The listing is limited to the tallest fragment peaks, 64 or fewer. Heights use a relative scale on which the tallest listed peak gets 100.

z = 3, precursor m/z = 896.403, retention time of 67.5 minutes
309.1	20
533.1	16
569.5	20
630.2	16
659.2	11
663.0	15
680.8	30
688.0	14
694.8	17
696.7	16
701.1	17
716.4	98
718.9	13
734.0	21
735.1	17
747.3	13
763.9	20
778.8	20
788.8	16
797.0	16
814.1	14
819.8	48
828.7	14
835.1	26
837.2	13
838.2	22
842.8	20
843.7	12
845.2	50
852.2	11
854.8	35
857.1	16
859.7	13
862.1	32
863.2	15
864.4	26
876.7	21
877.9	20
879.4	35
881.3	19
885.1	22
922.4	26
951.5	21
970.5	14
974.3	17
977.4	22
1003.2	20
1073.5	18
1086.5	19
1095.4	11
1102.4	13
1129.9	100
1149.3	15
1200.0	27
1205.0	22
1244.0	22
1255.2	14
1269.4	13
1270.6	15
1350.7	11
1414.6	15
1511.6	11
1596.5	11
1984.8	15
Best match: SLDLSPDAAVEEEEEVEEPEVDEK
Assignment confidence: 90%
Modifications: none
Molecular formula: C112H175N25O51
Share of listed intensity explained: 29%
Bond coverage: 9 of 23
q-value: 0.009
Residues the ladder does not order: S1-L2, D3-L4, P6-V10, P19-V21, D22-K24
Annotation:
309.1	20 none
533.1	16 none
569.5	20 none
630.2	16 none
659.2	11 none
663.0	15 none
680.8	30 none
688.0	14 none
694.8	17 none
696.7	16 none
701.1	17 none
716.4	98 y6
718.9	13 none
734.0	21 none
735.1	17 none
747.3	13 none
763.9	20 none
778.8	20 none
788.8	16 none
797.0	16 none
814.1	14 none
819.8	48 none
828.7	14 none
835.1	26 none
837.2	13 none
838.2	22 none
842.8	20 none
843.7	12 none
845.2	50 y7
852.2	11 none
854.8	35 none
857.1	16 none
859.7	13 y14^2
862.1	32 none
863.2	15 none
864.4	26 none
876.7	21 none
877.9	20 none
879.4	35 none
881.3	19 none
885.1	22 none
922.4	26 b17^2
951.5	21 b10-18
970.5	14 none
974.3	17 y8
977.4	22 none
1003.2	20 none
1073.5	18 y9
1086.5	19 y19^2
1095.4	11 none
1102.4	13 none
1129.9	100 y20^2
1149.3	15 b21^2
1200.0	27 none
1205.0	22 none
1244.0	22 y22^2
1255.2	14 none
1269.4	13 none
1270.6	15 none
1350.7	11 none
1414.6	15 none
1511.6	11 none
1596.5	11 none
1984.8	15 none

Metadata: Proteins were digested with trypsin. Peptide fragmentation: CID. Low-resolution MS/MS; allow 0.5 m/z on fragment masses.